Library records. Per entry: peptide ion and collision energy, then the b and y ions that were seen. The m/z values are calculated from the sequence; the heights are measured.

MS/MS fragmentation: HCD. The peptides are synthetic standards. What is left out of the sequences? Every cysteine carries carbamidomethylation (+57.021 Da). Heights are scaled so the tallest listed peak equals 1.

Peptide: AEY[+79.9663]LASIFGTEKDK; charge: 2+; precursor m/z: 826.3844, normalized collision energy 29
- 147.113	0.16 = y1
- 201.087	0.18 = b2
- 262.140	0.14 = y2
- 390.235	0.13 = y3
- 444.117	1.00 = b3
- 519.277	0.05 = y4
- 557.201	0.43 = b4
- 620.325	0.10 = y5
- 628.238	0.22 = b5
- 677.346	0.45 = y6
- 715.270	0.11 = b6
- 726.345	0.26 = y12²⁺
- 790.866	0.04 = y13²⁺
- 824.415	0.86 = y7
- 828.354	0.04 = b7
- 937.499	0.30 = y8
- 975.422	0.04 = b8
- 1024.531	0.68 = y9
- 1095.568	0.55 = y10
- 1208.652	0.28 = y11
- 1451.682	0.17 = y12
- 1505.656	0.04 = b13

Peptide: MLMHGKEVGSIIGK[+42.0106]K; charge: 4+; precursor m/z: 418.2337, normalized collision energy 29
- 147.113	0.15 = y1
- 244.166	0.10 = y4²⁺
- 245.132	0.13 = b2
- 317.218	0.15 = y2
- 374.240	1.00 = y3
- 376.172	0.01 = b3
- 414.199	0.02 = b7²⁺
- 432.254	0.01 = y12³⁺
- 463.733	0.02 = b8²⁺
- 487.324	0.65 = y4
- 513.231	0.06 = b4
- 535.760	0.12 = b10²⁺
- 592.302	0.03 = b11²⁺
- 600.408	0.03 = y5
- 647.878	0.01 = y12²⁺
- 698.348	0.03 = b6
- 827.390	0.04 = b7
- 926.459	0.03 = b8
- 983.480	0.01 = b9
- 1070.512	0.04 = b10

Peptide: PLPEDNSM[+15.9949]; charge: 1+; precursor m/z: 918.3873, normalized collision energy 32
- 166.053	0.06 = y1
- 211.144	0.14 = b2
- 253.085	0.11 = y2
- 367.128	0.04 = y3
- 437.239	0.06 = b4
- 482.155	0.07 = y4
- 552.266	0.09 = b5
- 666.309	0.03 = b6
- 708.250	1.00 = y6
- 753.341	0.03 = b7
- 821.335	0.06 = y7

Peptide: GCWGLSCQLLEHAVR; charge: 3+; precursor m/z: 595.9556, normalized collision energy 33
- 175.119	0.32 = y1
- 218.059	0.71 = b2
- 241.645	0.03 = y4²⁺
- 274.187	0.13 = y2
- 345.224	0.30 = y3
- 362.709	0.04 = y6²⁺
- 419.251	0.03 = y7²⁺
- 482.283	0.80 = y4
- 483.280	0.18 = y8²⁺
- 606.811	0.77 = y10²⁺
- 611.326	0.77 = y5
- 663.353	0.26 = y11²⁺
- 691.864	0.71 = y12²⁺
- 724.410	1.00 = y6
- 784.904	0.50 = y13²⁺
- 837.494	0.70 = y7
- 965.553	0.52 = y8
- 1125.583	0.27 = y9
- 1212.615	0.34 = y10
- 1382.721	0.05 = y12

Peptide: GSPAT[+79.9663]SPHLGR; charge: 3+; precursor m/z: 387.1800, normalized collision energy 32
- 145.061	0.29 = b2
- 175.119	0.45 = y1
- 232.140	0.28 = y2
- 241.645	0.20 = y4²⁺
- 242.114	0.18 = b3
- 290.172	0.49 = y5²⁺
- 333.688	0.09 = y6²⁺
- 345.224	0.67 = y3
- 482.283	0.37 = y4
- 508.240	0.06 = y9²⁺
- 579.336	1.00 = y5
- 666.368	0.30 = y6

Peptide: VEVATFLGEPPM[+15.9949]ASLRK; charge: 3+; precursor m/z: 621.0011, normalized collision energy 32
- 147.113	0.02 = y1
- 229.118	0.86 = b2
- 303.214	0.02 = y2
- 328.187	0.18 = b3
- 399.224	0.04 = b4
- 409.731	0.11 = y7²⁺
- 416.298	0.01 = y3
- 458.258	1.00 = y8²⁺
- 503.330	0.04 = y4
- 522.779	0.02 = y9²⁺
- 551.290	0.11 = y10²⁺
- 574.367	0.06 = y5
- 607.832	0.17 = y11²⁺
- 647.340	0.02 = b6
- 681.366	0.09 = y12²⁺
- 721.403	0.03 = y6
- 731.890	0.08 = y13²⁺
- 767.408	0.10 = y14²⁺
- 816.943	0.07 = y15²⁺
- 817.445	0.06 = b8
- 818.455	0.15 = y7
- 881.464	0.02 = y16²⁺
- 915.508	0.75 = y8
- 1044.551	0.05 = y9
- 1101.572	0.30 = y10
- 1214.656	0.09 = y11
- 1361.725	0.02 = y12

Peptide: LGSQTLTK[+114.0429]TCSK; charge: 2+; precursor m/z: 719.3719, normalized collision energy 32
- 147.113	0.10 = y1
- 171.113	0.15 = b2
- 234.145	0.13 = y2
- 258.145	0.13 = b3
- 386.203	0.05 = b4
- 394.175	0.21 = y3
- 419.708	0.03 = y6²⁺
- 476.250	0.05 = y7²⁺
- 487.251	0.09 = b5
- 495.223	0.49 = y4
- 634.319	0.05 = y10²⁺
- 662.830	0.08 = y11²⁺
- 701.383	0.05 = b7
- 737.361	0.42 = y5
- 838.409	1.00 = y6
- 943.521	0.03 = b8
- 951.493	0.68 = y7
- 1052.541	0.76 = y8
- 1180.599	0.06 = y9
- 1267.631	0.04 = y10
- 1324.653	0.07 = y11

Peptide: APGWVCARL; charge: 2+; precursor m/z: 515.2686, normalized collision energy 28
- 169.097	0.11 = b2
- 226.119	0.06 = b3
- 288.203	0.01 = y2
- 359.240	0.03 = y3
- 402.713	0.02 = y6²⁺
- 412.198	0.06 = b4
- 449.721	0.02 = b8²⁺
- 479.750	1.00 = y8²⁺
- 511.266	0.02 = b5
- 519.271	0.21 = y4
- 618.339	0.32 = y5
- 804.419	0.09 = y6
- 861.440	0.34 = y7
- 958.493	0.03 = y8

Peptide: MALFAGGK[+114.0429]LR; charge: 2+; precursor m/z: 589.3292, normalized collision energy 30
- 175.119	0.05 = y1
- 203.085	0.52 = b2
- 288.203	0.02 = y2
- 316.169	0.41 = b3
- 358.214	0.04 = y6²⁺
- 431.748	0.09 = y7²⁺
- 463.237	0.05 = b4
- 488.290	0.08 = y8²⁺
- 523.809	0.01 = y9²⁺
- 530.341	0.02 = y3
- 534.274	0.02 = b5
- 587.362	0.11 = y4
- 644.384	0.76 = y5
- 715.421	1.00 = y6
- 862.489	0.78 = y7
- 975.573	0.20 = y8
- 1046.611	0.06 = y9

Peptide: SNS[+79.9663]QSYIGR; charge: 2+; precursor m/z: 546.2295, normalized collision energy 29
- 175.119	0.08 = y1
- 202.082	0.48 = b2
- 232.140	0.76 = y2
- 345.224	0.43 = y3
- 362.193	0.02 = y6²⁺
- 369.081	0.05 = b3
- 502.714	0.03 = y8²⁺
- 508.288	0.52 = y4
- 584.171	0.03 = b5
- 595.320	1.00 = y5
- 723.378	0.42 = y6
- 890.377	0.29 = y7

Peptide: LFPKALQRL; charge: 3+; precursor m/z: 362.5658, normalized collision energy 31
- 132.102	0.04 = y1
- 261.160	0.05 = b2
- 288.203	0.02 = y2
- 364.742	0.13 = y6²⁺
- 413.269	0.24 = y7²⁺
- 416.262	0.10 = y3
- 486.803	0.04 = y8²⁺
- 529.346	0.23 = y4
- 600.383	1.00 = y5
- 728.478	0.42 = y6
- 825.531	0.05 = y7

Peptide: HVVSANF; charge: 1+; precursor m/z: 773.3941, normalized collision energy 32
- 237.135	1.00 = b2
- 280.129	0.10 = y2
- 336.203	0.48 = b3
- 423.235	0.12 = b4
- 494.272	0.16 = b5
- 537.267	0.06 = y5
- 608.315	0.13 = b6

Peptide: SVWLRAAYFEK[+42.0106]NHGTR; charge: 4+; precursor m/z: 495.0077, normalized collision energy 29
- 175.119	0.02 = y1
- 187.108	0.09 = b2
- 235.627	0.03 = y4²⁺
- 292.649	0.02 = y5²⁺
- 333.188	0.06 = y3
- 377.701	0.04 = y6²⁺
- 442.223	0.03 = y7²⁺
- 470.247	0.05 = y4
- 497.920	0.02 = y12³⁺
- 515.757	0.05 = y8²⁺
- 535.615	0.12 = y13³⁺
- 584.290	0.08 = y5
- 597.289	0.04 = y9²⁺
- 597.641	1.00 = y14³⁺
- 630.664	0.01 = y15³⁺
- 668.326	0.01 = y11²⁺
- 754.395	0.05 = y6
- 802.918	0.01 = y13²⁺
- 883.438	0.03 = y7